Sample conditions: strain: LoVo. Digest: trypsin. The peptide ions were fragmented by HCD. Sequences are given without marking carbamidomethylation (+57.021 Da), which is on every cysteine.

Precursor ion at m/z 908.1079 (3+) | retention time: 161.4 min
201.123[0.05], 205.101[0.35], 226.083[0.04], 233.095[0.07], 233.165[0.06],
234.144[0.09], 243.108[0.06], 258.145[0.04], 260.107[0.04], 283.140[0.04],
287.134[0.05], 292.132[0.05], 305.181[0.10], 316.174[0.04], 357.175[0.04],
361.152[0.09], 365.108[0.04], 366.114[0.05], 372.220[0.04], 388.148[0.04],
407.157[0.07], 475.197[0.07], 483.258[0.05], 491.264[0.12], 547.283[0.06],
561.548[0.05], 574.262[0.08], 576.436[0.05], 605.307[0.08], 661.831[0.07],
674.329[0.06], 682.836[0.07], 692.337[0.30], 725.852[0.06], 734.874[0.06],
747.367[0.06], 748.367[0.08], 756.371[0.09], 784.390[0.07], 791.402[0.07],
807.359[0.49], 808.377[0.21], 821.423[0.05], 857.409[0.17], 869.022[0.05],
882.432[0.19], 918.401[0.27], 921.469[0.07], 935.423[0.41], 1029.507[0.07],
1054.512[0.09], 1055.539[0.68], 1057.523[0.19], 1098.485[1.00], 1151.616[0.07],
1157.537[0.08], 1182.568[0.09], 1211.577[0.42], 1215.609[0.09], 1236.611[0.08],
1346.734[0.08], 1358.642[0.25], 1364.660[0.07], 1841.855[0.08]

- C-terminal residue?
  K (lysine).

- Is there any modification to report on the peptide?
  Yes. To be listed: carbamylation on K6.

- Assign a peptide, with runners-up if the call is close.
  TMQNVK(carb)HPVTGQFLYQDSNWASK (confidence 98%)

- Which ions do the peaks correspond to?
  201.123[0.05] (int VT), 205.101[0.35] (a2), 226.083[0.04] (?), 233.095[0.07] (b2), 233.165[0.06] (?),
234.144[0.09] (y2), 243.108[0.06] (int QN), 258.145[0.04] (int VTG), 260.107[0.04] (int MQ), 283.140[0.04] (?),
287.134[0.05] (int TGQ), 292.132[0.05] (?), 305.181[0.10] (y3), 316.174[0.04] (?), 357.175[0.04] (?),
361.152[0.09] (b3), 365.108[0.04] (?), 366.114[0.05] (?), 372.220[0.04] (?), 388.148[0.04] (?),
407.157[0.07] (int YQD), 475.197[0.07] (b4), 483.258[0.05] (int PVTGQ), 491.264[0.12] (y4), 547.283[0.06] (?),
561.548[0.05] (?), 574.262[0.08] (b5), 576.436[0.05] (?), 605.307[0.08] (y5), 661.831[0.07] (?),
674.329[0.06] (y6-18), 682.836[0.07] (b12^2), 692.337[0.30] (y6), 725.852[0.06] (?), 734.874[0.06] (?),
747.367[0.06] (b13-18^2), 748.367[0.08] (?), 756.371[0.09] (b13^2), 784.390[0.07] (?), 791.402[0.07] (?),
807.359[0.49] (y7), 808.377[0.21] (?), 821.423[0.05] (?), 857.409[0.17] (?), 869.022[0.05] (?),
882.432[0.19] (b7), 918.401[0.27] (y8-17), 921.469[0.07] (?), 935.423[0.41] (y8), 1029.507[0.07] (?),
1054.512[0.09] (?), 1055.539[0.68] (?), 1057.523[0.19] (?), 1098.485[1.00] (y9), 1151.616[0.07] (?),
1157.537[0.08] (?), 1182.568[0.09] (?), 1211.577[0.42] (y10), 1215.609[0.09] (?), 1236.611[0.08] (b11),
1346.734[0.08] (?), 1358.642[0.25] (y11), 1364.660[0.07] (b12), 1841.855[0.08] (?)